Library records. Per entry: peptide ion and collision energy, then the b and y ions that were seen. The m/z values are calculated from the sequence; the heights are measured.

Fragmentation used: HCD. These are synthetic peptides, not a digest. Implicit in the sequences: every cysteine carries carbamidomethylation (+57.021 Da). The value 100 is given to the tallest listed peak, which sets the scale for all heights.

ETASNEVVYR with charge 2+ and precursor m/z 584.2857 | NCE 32
175.12(25) "y1"
231.10(15) "b2"
302.13(3) "b3"
338.18(49) "y2"
389.17(1) "b4"
390.21(1) "y6++"
433.72(1) "y7++"
437.25(75) "y3"
503.21(1) "b5"
536.32(73) "y4"
632.25(3) "b6"
665.36(58) "y5"
779.40(67) "y6"
866.44(100) "y7"
937.47(95) "y8"
1038.52(7) "y9"

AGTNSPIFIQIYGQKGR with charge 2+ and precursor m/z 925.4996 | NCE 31
175.12(7) "y1"
232.14(8) "y2"
344.16(7) "b4"
360.24(17) "y3"
431.19(23) "b5"
545.32(33) "y5"
605.34(9) "y10++"
641.33(5) "b7"
708.38(48) "y6"
710.41(58) "y12++"
753.92(10) "y13++"
788.39(17) "b8"
821.46(30) "y7"
901.48(6) "b9"
949.52(100) "y8"
1062.61(69) "y9"
1209.67(91) "y10"
1322.76(8) "y11"
1419.81(99) "y12"

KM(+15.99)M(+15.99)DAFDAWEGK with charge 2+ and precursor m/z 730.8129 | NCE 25
147.11(15) "y1"
204.13(100) "y2"
276.14(15) "b2"
333.18(45) "y3"
423.17(4) "b3"
436.17(2) "b7++"
471.69(2) "b8++"
519.26(22) "y4"
538.20(23) "b4"
564.73(5) "b9++"
590.29(63) "y5"
609.24(6) "b5"
629.25(4) "b10++"
657.76(4) "b11++"
666.77(71) "y11++"
705.32(18) "y6"
756.31(9) "b6"
852.39(14) "y7"
871.33(30) "b7"
923.43(28) "y8"
942.37(22) "b8"
1038.45(13) "y9"
1128.45(17) "b9"
1185.49(21) "y10"
1257.49(29) "b10"
1314.51(7) "b11"
1332.52(20) "y11"

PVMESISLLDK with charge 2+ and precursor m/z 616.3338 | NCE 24
147.11(12) "y1"
197.13(90) "b2"
262.14(12) "y2"
328.17(17) "b3"
375.22(6) "y3"
457.21(16) "b4"
488.31(4) "y4"
518.27(6) "y9++"
544.24(5) "b5"
567.81(3) "y10++"
575.34(14) "y5"
657.33(6) "b6"
744.36(5) "b7"
775.46(22) "y7"
904.50(29) "y8"
1035.54(100) "y9"
1085.55(3) "b10"
1134.61(15) "y10"

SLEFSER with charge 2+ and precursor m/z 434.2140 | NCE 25
175.12(4) "y1"
201.12(32) "b2"
269.63(1) "y4++"
304.16(2) "y2"
330.17(6) "b3"
334.16(1) "y5++"
390.70(2) "y6++"
391.19(13) "y3"
477.23(1) "b4"
538.26(41) "y4"
667.30(100) "y5"
780.39(1) "y6"

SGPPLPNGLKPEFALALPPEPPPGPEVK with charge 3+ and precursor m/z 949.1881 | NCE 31
147.11(3) "y1"
242.11(2) "b3"
246.18(5) "y2"
265.15(1) "y5++"
339.17(3) "b4"
362.21(1) "y7++"
410.73(8) "y8++"
452.25(15) "b5"
472.28(1) "y4"
523.78(5) "y10++"
529.30(1) "y5"
549.30(2) "b6"
572.31(100) "y11++"
594.32(1) "b12++"
626.35(5) "y6"
628.85(1) "y12++"
663.35(1) "b7"
667.86(1) "b13++"
703.38(3) "b14++"
720.37(1) "b8"
723.40(11) "y7"
759.92(3) "b15++"
795.44(7) "b16++"
820.46(40) "y8"
829.96(1) "y16++"
833.45(4) "b9"
851.98(2) "b17++"
949.50(6) "y9"
961.55(2) "b10"
1046.55(10) "y10"
1110.61(1) "b22++"
1143.60(59) "y11"
1187.64(1) "b12"
1187.64(1) "b24++"
1197.66(1) "y23++"
1256.69(2) "y12"
1327.73(1) "y13"
1334.71(1) "b13"
1405.75(1) "b14"
1518.83(1) "b15"
1589.87(2) "b16"
1702.95(8) "b17"